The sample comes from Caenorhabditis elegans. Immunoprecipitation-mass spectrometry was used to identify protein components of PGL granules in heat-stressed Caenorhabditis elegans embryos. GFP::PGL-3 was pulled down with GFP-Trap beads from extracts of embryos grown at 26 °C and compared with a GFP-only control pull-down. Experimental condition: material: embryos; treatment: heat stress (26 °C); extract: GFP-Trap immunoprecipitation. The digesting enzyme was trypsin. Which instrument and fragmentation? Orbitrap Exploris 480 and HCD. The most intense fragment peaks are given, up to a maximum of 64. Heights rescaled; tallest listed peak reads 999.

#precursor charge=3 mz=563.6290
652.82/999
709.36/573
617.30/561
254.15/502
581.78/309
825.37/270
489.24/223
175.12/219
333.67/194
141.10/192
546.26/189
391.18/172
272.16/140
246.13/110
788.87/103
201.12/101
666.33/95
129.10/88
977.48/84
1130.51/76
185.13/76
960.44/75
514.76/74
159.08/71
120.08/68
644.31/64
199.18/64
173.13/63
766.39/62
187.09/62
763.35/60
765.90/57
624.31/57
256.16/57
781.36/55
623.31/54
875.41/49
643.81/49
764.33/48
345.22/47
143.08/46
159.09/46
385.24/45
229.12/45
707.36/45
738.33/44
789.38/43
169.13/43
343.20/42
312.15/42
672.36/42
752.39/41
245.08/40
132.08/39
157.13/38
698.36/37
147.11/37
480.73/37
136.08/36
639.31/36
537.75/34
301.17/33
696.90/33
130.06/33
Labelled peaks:
mz,ion
175.12,y1
666.33,y5
333.67,y5++
781.36,y6
391.18,y6++
977.48,y8
489.24,y8++
546.26,y9++
581.78,y10++
617.30,y11++
652.82,y12++
709.36,y13++
765.90,y14++
159.08,b2
272.16,b3
385.24,b4
763.35,y6-H2O
764.33,y6-NH3
960.44,y8-NH3
480.73,y8-NH3++
537.75,y9-NH3++
643.81,y12-H2O++
644.31,y12-NH3++
254.15,b3-H2O
143.08,int. AA
157.13,int. LA-CO
173.13,int. SI-CO
185.13,int. LA
201.12,int. SI
256.16,int. LAA
312.15,int. PVN(deam)
136.08,Imm-Y
Likeliest peptide: ASILAAANPVN(deam)GRYDR (0.99)
Formula: C72H117N23O24 | Mass error: +0.6 ppm | Explained intensity: 72% | Bonds covered: 10 of 15